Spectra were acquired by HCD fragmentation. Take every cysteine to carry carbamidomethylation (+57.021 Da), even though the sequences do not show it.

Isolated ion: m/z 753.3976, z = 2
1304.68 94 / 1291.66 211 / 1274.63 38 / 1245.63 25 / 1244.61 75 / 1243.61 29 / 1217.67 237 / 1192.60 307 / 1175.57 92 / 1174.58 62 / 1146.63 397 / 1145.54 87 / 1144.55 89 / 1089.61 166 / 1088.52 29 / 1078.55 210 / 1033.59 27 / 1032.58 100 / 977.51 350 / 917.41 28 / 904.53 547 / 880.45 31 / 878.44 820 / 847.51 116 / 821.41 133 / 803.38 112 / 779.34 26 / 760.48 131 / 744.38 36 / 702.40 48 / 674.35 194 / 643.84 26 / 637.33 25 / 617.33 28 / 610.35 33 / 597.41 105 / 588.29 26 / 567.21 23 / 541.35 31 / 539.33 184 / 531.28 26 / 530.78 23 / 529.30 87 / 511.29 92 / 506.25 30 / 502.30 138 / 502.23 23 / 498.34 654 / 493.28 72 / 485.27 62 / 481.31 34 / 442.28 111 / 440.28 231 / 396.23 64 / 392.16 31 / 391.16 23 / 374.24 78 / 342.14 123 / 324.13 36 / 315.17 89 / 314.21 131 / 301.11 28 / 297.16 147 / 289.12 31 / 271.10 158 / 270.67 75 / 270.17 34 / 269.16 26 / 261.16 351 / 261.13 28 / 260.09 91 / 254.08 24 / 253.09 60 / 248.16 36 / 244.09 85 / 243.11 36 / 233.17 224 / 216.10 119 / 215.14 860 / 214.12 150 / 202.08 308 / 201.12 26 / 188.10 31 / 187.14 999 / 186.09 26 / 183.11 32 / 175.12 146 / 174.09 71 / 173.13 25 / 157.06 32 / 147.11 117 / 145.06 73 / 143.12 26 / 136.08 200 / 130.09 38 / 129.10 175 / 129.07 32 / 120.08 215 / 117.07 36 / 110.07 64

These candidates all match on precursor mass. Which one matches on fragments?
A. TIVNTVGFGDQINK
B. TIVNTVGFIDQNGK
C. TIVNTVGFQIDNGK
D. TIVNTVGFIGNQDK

The peptide is TIVNTVGFGDQINK (A).

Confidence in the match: 0.90
Matched peaks:
y1: 147.11
y2: 261.16
y3: 374.24
y4: 502.30
y5: 617.33
y6: 674.35
y7: 821.41
y8: 878.44
y9: 977.51
y10: 1078.55
y11: 1192.60
y12: 1291.66
b2: 215.14
b3: 314.21
b5: 529.30
y1-18: 129.10
y1-17: 130.09
y4-17: 485.27
y10-18^2: 530.78
y11-18: 1174.58
y11-17: 1175.57
y11-17^2: 588.29
y12-17: 1274.63
y12-18^2: 637.33
b5-18: 511.29
b6-18: 610.35
a2: 187.14
TV-28 internal: 173.13
TV-18 internal: 183.11
NT-28 internal: 188.10
TV internal: 201.12
VN internal: 214.12
NT internal: 216.10
DQ internal: 244.09
VNT-18 internal: 297.16
GDQ internal: 301.11
VNT internal: 315.17
imm(F): 120.08
y10-18^2 13C: 531.28